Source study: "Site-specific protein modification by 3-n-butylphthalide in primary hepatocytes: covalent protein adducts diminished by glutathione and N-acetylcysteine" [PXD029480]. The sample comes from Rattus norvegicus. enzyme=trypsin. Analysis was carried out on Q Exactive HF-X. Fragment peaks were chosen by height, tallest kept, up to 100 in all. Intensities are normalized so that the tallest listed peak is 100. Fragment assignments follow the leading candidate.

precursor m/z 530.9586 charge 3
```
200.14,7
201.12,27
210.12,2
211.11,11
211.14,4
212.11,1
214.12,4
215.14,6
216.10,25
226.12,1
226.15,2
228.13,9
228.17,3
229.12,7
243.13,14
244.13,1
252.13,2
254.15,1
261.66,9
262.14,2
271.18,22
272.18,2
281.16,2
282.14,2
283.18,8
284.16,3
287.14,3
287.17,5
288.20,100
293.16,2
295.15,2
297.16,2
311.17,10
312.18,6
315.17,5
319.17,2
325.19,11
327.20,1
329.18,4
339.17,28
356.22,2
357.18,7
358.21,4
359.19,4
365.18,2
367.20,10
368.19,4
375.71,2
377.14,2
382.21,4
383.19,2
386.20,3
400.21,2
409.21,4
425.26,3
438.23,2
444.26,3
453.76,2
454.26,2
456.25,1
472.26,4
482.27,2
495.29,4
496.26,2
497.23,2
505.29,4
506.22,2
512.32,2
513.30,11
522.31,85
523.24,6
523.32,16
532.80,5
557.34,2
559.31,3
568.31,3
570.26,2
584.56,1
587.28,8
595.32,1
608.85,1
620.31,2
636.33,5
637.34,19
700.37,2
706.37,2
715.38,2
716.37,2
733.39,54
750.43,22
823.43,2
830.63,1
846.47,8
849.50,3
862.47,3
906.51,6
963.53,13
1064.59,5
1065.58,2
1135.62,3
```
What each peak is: 312.18: y_2 +HR, 425.26: y_3 +L, 522.31: y_4 +P, 261.66: y_4 2+, 637.34: y_5 +D, 319.17: y_5 2+, 750.43: y_6 +I, 375.71: y_6 2+, 849.50: y_7 +V, 906.51: y_8 +G, 453.76: y_8 2+, 963.53: y_9 +G, 482.27: y_9 2+, 1064.59: y_10 +T, 532.80: y_10 2+, 1135.62: y_11 +A, 568.31: y_11 2+, 229.12: b_2 +EV, 357.18: b_3 +Q, 456.25: b_4 +V, 295.15: y_2-NH3, 505.29: y_4-NH3, 620.31: y_5-NH3, 733.39: y_6-NH3, 367.20: y_6-NH3 2+, 559.31: y_11-H2O 2+, 608.85: y_12-H2O 2+, 211.11: b_2-H2O, 339.17: b_3-H2O, 438.23: b_4-H2O, 823.43: b_9-H2O, 700.37: b_14-NH3 2+, 201.12: a_2, 329.18: a_3, 214.12: int(GGV), 327.20: int(VQV)
Likeliest peptide: EVQVATGGVIDPLHR
Confidence: 0.99
Close rivals: nothing close
Mods: none
Theoretical neutral mass: 1589.8526 Da
Precursor error: +0.9 ppm
Explained intensity: 48%
Bonds covered: 12 of 14
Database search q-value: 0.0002
From protein: Epiplakin 1 (Eppk1, A0A8I6AHY5)
Taxon: Rattus norvegicus
Peptide ends: one end was not made by the enzyme